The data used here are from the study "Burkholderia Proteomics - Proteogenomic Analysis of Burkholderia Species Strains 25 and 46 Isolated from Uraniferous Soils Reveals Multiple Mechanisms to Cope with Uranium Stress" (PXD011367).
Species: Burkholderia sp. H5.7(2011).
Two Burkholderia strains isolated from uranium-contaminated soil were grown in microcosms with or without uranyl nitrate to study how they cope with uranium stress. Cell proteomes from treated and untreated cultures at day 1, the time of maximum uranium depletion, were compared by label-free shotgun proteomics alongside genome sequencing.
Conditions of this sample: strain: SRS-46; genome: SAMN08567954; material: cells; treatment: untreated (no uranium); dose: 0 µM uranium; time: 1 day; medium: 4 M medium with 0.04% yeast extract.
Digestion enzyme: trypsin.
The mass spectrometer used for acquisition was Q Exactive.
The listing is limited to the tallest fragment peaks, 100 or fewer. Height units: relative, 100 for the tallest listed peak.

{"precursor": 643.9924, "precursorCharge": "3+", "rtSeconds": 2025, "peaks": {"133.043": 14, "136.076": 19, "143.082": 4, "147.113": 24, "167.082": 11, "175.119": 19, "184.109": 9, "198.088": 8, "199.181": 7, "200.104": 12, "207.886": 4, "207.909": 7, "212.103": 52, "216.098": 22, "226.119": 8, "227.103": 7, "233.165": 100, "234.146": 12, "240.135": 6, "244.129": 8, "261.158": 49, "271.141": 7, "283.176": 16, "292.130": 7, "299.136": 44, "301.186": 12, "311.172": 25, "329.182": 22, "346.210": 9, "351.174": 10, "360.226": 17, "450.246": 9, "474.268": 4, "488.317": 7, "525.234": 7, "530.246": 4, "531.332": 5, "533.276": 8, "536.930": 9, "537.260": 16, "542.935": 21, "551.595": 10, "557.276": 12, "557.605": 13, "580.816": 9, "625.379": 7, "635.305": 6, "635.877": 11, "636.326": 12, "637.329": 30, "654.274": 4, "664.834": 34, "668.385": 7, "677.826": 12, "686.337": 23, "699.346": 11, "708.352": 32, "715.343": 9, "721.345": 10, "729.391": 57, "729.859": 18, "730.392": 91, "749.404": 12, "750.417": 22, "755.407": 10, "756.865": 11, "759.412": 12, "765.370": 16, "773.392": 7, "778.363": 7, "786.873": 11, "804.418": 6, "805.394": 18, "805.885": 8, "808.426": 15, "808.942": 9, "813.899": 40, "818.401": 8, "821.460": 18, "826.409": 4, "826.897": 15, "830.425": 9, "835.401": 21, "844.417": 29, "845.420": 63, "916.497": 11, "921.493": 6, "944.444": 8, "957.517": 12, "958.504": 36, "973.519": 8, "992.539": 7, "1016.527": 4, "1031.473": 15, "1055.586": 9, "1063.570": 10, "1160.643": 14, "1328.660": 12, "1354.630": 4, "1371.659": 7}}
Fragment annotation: {"147.113": "y1 +K", "261.158": "y2 +N", "360.226": "y3 +V", "488.317": "y4 +K", "625.379": "y5 +H", "973.519": "y8 +NFS", "1328.660": "y11 +PEE", "664.834": "y11(2+)", "708.352": "y12(2+) +S", "765.370": "y13(2+) +N", "813.899": "y14(2+) +P", "542.935": "y14(3+)", "699.346": "b6", "835.401": "b14(2+)", "244.129": "y2-NH3", "756.865": "y13-NH3(2+)", "805.394": "y14-NH3(2+)", "826.897": "b14-NH3(2+)", "299.136": "int. PNS", "525.234": "int. PNSPE", "654.274": "int. PNSPEE"}
Peptide call: [+43.0058]-IFPNSPEENFSHKVNK
Est. probability: 50%
Next best: IFPNSPEENFSHK[+43.0058]VNK 30%
Precursor neutral mass: 1928.955 Da